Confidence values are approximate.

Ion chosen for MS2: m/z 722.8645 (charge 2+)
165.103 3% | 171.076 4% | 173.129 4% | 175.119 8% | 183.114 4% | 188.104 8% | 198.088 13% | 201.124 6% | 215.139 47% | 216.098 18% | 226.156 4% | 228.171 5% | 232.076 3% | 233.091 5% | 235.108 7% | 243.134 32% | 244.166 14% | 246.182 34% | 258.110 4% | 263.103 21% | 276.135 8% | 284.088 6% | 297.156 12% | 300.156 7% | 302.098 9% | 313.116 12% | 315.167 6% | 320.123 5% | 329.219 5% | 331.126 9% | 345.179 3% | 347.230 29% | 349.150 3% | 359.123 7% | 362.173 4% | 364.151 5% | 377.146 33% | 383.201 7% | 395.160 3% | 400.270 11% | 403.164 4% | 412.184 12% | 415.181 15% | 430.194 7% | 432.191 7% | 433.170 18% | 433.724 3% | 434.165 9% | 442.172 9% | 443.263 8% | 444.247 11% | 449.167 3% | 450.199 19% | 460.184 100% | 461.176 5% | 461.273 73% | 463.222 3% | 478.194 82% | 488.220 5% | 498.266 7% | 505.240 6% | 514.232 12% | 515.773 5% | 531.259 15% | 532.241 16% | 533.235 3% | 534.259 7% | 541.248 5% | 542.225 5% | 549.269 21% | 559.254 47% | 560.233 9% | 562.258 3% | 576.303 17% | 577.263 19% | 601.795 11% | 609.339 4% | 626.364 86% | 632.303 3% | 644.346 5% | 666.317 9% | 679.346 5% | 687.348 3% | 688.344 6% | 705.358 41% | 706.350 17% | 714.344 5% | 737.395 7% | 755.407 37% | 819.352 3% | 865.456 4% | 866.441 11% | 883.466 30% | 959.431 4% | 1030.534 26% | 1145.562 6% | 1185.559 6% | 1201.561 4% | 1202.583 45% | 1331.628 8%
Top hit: LEGDFQEPERPK (strong)
Modifications: none | Elemental formula: C63H97N17O22 | Calculated mass: 1443.6994 Da | Share of listed intensity explained: 34% | Cleavages seen: 9 of 11 | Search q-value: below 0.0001
Matched peaks:
244.166  y2 +PK
400.270  y3 +R
626.364  y5 +PE
755.407  y6 +E
883.466  y7 +Q
1030.534  y8 +F
515.773  y8^2
1145.562  y9 +D
1202.583  y10 +G
601.795  y10^2
1331.628  y11 +E
666.317  y11^2
243.134  b2 +LE
300.156  b3 +G
415.181  b4 +D
562.258  b5 +F
819.352  b7 +QE
1201.561  b10 +PER
226.156  y2-18
609.339  y5-17
737.395  y6-18
865.456  y7-18
866.441  y7-17
433.724  y7-17^2
1185.559  y10-17
215.139  a2
534.259  a5
714.344  prec-17^2
284.088  internal-EGD-18
302.098  internal-EGD
320.123  internal-GDF
449.167  internal-EGDF

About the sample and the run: Sample origin: Bombyx mori. Conditions of this sample: material: whole animal; time: pupa, day 3 post-pupation; stage: pupa. Digestion protease: trypsin. Acquisition details: instrument Orbitrap Exploris 480, fragmentation HCD.